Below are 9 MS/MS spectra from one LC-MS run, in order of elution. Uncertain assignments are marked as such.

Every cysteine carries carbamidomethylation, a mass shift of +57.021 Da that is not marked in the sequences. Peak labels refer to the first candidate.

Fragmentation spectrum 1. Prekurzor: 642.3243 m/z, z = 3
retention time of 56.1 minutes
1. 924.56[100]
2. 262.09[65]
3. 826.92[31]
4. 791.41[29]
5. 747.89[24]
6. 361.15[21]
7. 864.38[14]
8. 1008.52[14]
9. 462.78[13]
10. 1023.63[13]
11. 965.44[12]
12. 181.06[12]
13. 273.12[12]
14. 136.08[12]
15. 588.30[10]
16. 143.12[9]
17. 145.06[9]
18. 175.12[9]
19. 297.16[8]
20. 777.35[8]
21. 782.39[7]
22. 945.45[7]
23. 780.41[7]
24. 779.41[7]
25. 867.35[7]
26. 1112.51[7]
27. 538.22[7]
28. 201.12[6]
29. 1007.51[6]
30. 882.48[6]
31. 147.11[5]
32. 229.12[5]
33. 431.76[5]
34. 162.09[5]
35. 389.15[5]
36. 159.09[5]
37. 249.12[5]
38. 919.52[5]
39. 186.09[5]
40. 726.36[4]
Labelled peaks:
  588.30 y(5)
  747.89 y(13)^2
  791.41 y(14)^2 +S
  826.92 y(15)^2 +A
  145.06 b(2) +SG
  273.12 b(3) +Q
  229.12 y(2)-18
Sequence: SGQASPSRPESPRPPFDL (high, 90%)
Cleavages seen: 5 of 17; Order not fixed by the main ion series: S1-G2, P6-R13, P14-L18

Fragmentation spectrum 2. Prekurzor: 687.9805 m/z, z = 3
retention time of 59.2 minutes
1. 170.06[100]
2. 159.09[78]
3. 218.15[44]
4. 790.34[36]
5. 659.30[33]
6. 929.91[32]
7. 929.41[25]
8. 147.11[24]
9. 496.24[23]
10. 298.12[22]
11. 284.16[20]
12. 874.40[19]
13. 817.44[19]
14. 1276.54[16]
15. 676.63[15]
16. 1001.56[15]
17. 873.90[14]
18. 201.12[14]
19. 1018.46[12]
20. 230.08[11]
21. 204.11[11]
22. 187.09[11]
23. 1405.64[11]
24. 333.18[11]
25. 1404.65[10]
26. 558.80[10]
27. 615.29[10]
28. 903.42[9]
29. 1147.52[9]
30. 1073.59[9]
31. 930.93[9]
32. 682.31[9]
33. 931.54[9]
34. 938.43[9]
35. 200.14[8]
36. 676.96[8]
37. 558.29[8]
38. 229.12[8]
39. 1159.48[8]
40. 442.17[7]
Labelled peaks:
  147.11 y(1) +K
  218.15 y(2) +A
  333.18 y(3) +D
  496.24 y(4) +Y
  659.30 y(5) +Y
  790.34 y(6) +M
  903.42 y(7) +I
  1018.46 y(8) +D
  1147.52 y(9) +E
  1276.54 y(10) +E
  1404.65 y(11) +K
  874.40 y(14)^2 +DN[+0.9840]I
  938.43 y(15)^2 +Q
  1159.48 b(9)
  200.14 y(2)-18
  201.12 y(2)-17
  929.41 y(15)-18^2
  929.91 y(15)-17^2
  298.12 b(2)-17
  682.31 p-17^3
  229.12 int(N[+0.9840]I)
  159.09 immonium W
  1405.64 y(11) 13C
Sequence: WQDN[+0.9840]IKEEDIMYYDAK (moderate, 70%); else WQDNIKEEDIMYYDAK as its M+1 isotope (very low, 20%); else WQ[+0.9840]DNIKEEDIMYYDAK (very low, 5%)
Protein: Voltage-dependent calcium channel subunit alpha-2/delta-2 (Cacna2d2, Q6PHS9); Protein positions: 153-168

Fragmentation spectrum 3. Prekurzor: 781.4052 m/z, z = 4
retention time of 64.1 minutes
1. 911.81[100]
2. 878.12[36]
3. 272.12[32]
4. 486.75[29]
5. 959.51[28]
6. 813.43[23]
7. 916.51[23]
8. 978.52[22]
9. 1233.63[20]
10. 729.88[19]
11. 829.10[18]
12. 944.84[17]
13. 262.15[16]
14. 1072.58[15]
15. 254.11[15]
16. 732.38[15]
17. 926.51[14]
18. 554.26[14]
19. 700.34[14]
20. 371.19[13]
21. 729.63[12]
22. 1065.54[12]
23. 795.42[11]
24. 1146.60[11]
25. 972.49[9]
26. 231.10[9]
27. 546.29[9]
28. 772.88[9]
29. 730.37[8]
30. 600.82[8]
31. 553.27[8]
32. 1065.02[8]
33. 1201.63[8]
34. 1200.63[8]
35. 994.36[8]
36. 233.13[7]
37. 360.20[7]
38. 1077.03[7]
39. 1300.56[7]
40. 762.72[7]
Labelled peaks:
  262.15 y(2) +SR
  554.26 y(4) +YE
  1065.54 y(19)^2
  762.72 y(20)^3 +R
  732.38 b(14)^2
  772.88 y(13)-18^2
  272.12 b(3)-18
  371.19 b(4)-18
  1072.58 b(10)-18
Sequence: STTVTFTVRPGTSQPITLQ[+0.9840]SRPPDYESR (very low, 25%); else STTVTFTVRPGTSQPITLQSRPPDYESR as its M+1 isotope (very low, 10%); else anything else (moderate, 65%)

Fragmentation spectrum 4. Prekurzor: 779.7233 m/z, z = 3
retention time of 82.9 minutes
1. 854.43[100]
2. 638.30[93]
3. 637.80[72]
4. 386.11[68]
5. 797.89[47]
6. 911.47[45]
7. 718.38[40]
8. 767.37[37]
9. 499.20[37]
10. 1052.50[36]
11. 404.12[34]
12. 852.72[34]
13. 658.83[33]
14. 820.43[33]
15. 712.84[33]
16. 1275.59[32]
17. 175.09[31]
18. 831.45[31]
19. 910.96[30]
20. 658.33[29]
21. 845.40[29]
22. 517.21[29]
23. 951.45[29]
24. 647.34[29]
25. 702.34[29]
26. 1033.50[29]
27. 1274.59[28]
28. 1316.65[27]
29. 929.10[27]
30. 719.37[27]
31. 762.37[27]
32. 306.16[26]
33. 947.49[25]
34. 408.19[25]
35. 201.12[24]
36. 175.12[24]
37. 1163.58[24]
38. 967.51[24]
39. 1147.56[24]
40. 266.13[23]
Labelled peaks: -
Sequence: no confident match

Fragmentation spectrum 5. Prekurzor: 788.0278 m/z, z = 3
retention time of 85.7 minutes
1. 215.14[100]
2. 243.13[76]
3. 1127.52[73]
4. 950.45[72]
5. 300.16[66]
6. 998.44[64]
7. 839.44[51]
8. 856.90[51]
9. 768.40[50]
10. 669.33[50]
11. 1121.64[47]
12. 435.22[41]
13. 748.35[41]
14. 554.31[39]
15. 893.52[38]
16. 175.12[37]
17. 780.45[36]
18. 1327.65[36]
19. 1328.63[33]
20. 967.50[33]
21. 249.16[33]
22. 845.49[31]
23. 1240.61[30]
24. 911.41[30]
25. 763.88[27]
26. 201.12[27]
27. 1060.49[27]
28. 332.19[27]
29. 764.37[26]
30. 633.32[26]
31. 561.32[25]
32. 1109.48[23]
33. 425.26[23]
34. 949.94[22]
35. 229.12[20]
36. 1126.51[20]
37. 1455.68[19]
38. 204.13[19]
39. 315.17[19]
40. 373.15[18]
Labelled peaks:
  175.12 y(1) +R
  425.26 y(3) +HL
  554.31 y(4) +E
  669.33 y(5) +D
  768.40 y(6) +V
  839.44 y(7) +A
  967.50 y(8) +Q
  1127.52 y(9) +C
  1240.61 y(10) +L
  1327.65 y(11) +S
  1455.68 y(12) +Q
  763.88 y(13)^2 +A
  856.90 y(15)^2 +GE
  949.94 y(16)^2 +W
  243.13 b(2) +LE
  300.16 b(3) +G
  215.14 a(2)
  201.12 int(SL)
  373.15 int(WGE)
Sequence: LEGYWGEAQSLCQAVDEHLR as its M+1 isotope (moderate, 80%); else anything else (very low, 20%)

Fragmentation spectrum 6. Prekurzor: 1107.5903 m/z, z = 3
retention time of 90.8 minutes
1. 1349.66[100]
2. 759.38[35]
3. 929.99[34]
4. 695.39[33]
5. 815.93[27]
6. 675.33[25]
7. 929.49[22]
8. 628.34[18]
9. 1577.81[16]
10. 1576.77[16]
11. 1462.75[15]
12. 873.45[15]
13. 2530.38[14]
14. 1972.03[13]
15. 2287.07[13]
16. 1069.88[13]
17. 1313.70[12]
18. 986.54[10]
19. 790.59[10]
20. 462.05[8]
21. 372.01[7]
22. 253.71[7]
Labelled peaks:
  695.39 y(5)
  1349.66 y(11)
  675.33 y(11)^2
  1462.75 y(12) +I
  1576.77 y(13) +N
  759.38 b(16)^2
  815.93 b(17)^2 +I
  929.49 b(19)^2 +LN
  929.99 b(19)^2 13C
Sequence: IPADQGIAGHVATTGQILNIPDAYAHPLFYR as its M+1 isotope (low, 55%); else IPADQGIAGHVATTGQILN[+0.9840]IPDAYAHPLFYR (very low, 5%); else anything else (low, 40%)

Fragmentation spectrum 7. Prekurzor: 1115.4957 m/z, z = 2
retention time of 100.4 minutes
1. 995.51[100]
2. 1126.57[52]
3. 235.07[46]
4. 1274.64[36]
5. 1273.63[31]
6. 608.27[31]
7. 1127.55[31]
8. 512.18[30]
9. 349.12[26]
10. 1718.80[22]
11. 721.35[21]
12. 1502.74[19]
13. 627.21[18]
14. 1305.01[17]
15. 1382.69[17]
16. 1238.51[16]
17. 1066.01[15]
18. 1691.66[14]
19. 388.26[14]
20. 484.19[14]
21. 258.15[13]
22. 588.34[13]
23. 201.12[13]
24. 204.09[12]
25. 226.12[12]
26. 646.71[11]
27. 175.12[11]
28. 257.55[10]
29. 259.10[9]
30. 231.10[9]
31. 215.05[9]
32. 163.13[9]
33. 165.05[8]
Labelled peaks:
  388.26 y(3) +IQK
  588.34 y(5) +EA
  995.51 y(8) +PYF
  1126.57 y(9) +M
  1273.63 y(10) +F
  235.07 b(2) +M[+15.9949]S
  349.12 b(3) +N
  512.18 b(4) +Y
  627.21 b(5) +D
  258.15 y(2)-17
  484.19 a(4)
  608.27 int(PYFEA)
  721.35 int(PYFEAI)
  1274.64 y(10) 13C
Sequence: M[+15.9949]SNYDTDLFMPYFEAIQK as its M+1 isotope (very low, 35%); else anything else (moderate, 65%)

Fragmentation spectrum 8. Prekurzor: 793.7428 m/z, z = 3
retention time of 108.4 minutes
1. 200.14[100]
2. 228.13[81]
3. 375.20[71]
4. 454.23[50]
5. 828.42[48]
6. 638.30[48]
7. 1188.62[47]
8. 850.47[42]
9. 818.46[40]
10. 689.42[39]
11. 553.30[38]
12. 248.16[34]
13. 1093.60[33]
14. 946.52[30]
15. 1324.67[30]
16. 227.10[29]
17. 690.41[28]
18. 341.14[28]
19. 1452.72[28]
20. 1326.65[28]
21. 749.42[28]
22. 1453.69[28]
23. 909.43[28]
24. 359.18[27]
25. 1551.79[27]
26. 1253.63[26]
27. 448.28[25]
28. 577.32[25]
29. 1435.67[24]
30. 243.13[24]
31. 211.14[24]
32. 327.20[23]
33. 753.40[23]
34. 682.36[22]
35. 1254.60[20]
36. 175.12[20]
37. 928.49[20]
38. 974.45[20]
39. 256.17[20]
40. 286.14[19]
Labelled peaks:
  248.16 y(2) +TK
  448.28 y(4) +TV
  577.32 y(5) +Q[+0.9840]
  690.41 y(6) +I
  818.46 y(7) +Q
  946.52 y(8) +Q
  1093.60 y(9) +F
  1253.63 y(10) +C
  1324.67 y(11) +A
  1452.72 y(12) +Q
  1551.79 y(13) +V
  228.13 b(2) +NL
  375.20 b(3) +F
  828.42 b(7)
  200.14 a(2)
  227.10 int(PE)
  243.13 int(IQ[+0.9840])
  327.20 int(NLV)
  454.23 int(PENL)
  553.30 int(PENLV)
Sequence: NLFPENLVQACFQQIQ[+0.9840]TVTK (moderate, 80%); else NLFPENLVQACFQQ[+0.9840]IQTVTK (very low, 15%)
Protein: Excitatory amino acid transporter 2 (Slc1a2, P43006); Protein positions: 174-193

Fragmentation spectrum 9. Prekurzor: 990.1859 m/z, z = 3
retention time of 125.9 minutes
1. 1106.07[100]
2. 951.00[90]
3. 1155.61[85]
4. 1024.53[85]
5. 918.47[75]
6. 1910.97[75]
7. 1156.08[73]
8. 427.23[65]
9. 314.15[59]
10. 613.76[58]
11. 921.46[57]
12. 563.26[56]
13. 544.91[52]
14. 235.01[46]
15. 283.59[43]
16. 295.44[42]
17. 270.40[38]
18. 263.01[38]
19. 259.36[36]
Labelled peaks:
  951.00 y(17)^2
  1024.53 y(18)^2 +F
  1106.07 y(19)^2 +Y
  921.46 b(8)
Sequence: DVPFSIVYFPLFAN[+0.9840]LNQLGRPSSEEK (very low, 20%); else DVPFSIVYFPLFANLN[+0.9840]QLGRPSSEEK (very low, 20%); else DVPFSIVYFPLFANLNQ[+0.9840]LGRPSSEEK (very low, 10%); else anything else (low, 50%)

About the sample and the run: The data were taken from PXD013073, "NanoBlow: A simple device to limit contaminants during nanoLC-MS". The sample comes from Mus musculus. Protease for the digest: trypsin. Acquisition: HCD on Q Exactive.